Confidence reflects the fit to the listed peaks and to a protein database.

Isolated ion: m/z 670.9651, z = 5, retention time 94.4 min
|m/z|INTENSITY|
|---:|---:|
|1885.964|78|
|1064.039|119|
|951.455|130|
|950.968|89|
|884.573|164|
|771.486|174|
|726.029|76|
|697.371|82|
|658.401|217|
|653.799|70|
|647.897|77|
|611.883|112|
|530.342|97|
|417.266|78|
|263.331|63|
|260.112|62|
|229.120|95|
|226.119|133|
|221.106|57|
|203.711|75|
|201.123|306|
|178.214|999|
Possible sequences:
1. DLDELSRYPEDKITPENLPQILLQLK[+114.0429]R | 90%
Modifications: a diglycine remnant of ubiquitin on K26 | Chemical formula: C148H244N40O48 | Error: +0.3 ppm | Cleavages seen: 7 of 26 | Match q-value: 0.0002 | Source protein: Matrin-3 (MATR3, P43243) | Protein's organism: Homo sapiens
Peaks accounted for: a2 (201.123), b2 (229.120), y3 (530.342), y9^2 (611.883), y4 (658.401), y5 (771.486), y6 (884.573), b16^2 (951.455)

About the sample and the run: Taxon: Homo sapiens. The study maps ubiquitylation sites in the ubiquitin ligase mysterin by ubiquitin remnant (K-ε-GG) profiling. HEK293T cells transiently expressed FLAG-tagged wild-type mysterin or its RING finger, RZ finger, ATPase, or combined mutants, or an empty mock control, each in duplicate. The sample: strain: HEK293T; material: cells; genotype: mysterin ATPase mutant (K2426A/K2775A) overexpression; extract: K-ε-GG ubiquitin remnant peptide enrichment. The proteins had been digested by trypsin. Which instrument and fragmentation? Orbitrap Fusion Lumos and HCD.